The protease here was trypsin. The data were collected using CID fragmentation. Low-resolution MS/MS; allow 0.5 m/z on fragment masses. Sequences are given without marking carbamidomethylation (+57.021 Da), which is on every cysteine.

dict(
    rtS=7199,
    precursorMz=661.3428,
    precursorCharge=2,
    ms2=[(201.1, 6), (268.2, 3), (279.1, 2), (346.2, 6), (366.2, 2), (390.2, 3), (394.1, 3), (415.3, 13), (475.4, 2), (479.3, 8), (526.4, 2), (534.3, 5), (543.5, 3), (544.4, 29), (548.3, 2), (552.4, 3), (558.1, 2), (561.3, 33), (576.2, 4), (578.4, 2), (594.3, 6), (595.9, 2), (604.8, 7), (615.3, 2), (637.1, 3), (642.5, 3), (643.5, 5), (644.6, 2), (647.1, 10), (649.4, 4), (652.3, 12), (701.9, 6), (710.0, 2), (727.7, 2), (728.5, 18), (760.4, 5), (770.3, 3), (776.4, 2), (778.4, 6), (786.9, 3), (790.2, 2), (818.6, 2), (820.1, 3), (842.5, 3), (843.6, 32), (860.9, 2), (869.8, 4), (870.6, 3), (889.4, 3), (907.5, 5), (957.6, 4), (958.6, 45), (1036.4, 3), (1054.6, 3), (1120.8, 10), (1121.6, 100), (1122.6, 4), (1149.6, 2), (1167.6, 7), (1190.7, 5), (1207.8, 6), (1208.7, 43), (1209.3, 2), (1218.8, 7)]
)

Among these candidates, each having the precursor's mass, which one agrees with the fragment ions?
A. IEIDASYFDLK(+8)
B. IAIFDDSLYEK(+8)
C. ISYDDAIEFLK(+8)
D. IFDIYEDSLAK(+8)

Option C: ISYDDAIEFLK(+8).

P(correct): 99%
Peak assignments:
201.1  b2
268.2  y2
346.2  b3-H2O
415.3  y3
479.3  b4
526.4  y4-H2O
544.4  y4
561.3  y9++
576.2  b5-H2O
594.3  b5
604.8  y10++
652.3  p-H2O++
728.5  y6
760.4  b7-H2O
778.4  b7
843.6  y7
889.4  b8-H2O
907.5  b8
958.6  y8
1036.4  b9-H2O
1054.6  b9
1121.6  y9
1122.6  y9 iso1
1149.6  b10-H2O
1167.6  b10
1190.7  y10-H2O
1208.7  y10